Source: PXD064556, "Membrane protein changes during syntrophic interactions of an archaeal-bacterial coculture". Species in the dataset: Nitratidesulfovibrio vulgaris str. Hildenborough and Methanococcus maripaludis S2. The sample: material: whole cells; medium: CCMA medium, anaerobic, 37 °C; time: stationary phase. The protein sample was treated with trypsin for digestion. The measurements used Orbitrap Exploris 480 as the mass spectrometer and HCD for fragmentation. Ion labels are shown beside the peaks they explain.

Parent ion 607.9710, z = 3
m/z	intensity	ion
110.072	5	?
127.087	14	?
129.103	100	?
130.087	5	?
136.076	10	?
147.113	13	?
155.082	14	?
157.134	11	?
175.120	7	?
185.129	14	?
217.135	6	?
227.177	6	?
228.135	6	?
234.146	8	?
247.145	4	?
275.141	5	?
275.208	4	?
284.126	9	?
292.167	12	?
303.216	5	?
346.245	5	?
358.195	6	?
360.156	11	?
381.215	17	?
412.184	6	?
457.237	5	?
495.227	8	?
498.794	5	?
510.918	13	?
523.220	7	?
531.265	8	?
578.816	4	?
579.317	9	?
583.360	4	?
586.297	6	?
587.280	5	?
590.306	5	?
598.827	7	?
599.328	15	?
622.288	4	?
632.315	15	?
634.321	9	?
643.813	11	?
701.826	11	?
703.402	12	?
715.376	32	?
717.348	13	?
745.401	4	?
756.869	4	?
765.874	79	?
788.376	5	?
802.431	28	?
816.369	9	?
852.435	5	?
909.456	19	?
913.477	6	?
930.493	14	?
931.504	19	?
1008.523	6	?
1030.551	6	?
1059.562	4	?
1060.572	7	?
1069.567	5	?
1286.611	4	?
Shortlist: no peptide assigned